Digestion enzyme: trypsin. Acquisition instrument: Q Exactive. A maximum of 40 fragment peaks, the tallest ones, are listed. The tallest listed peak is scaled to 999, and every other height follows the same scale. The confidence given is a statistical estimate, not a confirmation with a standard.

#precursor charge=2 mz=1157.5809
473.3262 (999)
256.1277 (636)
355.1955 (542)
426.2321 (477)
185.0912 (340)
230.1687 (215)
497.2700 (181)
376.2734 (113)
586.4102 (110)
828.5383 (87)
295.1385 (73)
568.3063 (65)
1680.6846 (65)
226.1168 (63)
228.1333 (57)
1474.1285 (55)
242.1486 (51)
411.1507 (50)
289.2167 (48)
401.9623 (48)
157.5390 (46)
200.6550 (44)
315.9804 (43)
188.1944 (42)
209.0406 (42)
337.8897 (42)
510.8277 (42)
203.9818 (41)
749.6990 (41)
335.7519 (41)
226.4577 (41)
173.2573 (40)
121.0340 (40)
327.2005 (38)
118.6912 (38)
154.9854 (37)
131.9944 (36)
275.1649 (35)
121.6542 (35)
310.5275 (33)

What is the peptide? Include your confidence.
[Acetyl]-AAAVAAAGAGEPQS[Phospho]PDELLPK[TMT6plex]
Probability correct: 99%

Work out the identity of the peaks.
b2 = 185.0912, int PQ = 226.1168, a3 = 228.1333, intact tag = 230.1687, int AAV = 242.1486, b3 = 256.1277, a4 = 327.2005, b4 = 355.1955, y1 = 376.2734, b5 = 426.2321, y2 = 473.3262, b6 = 497.2700, b7 = 568.3063, y3 = 586.4102, y5 = 828.5383

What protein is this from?
Mitochondrial import receptor subunit TOM22 homolog (TOMM22, Q9NS69), residues 2 to 22.

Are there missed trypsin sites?
No site was missed.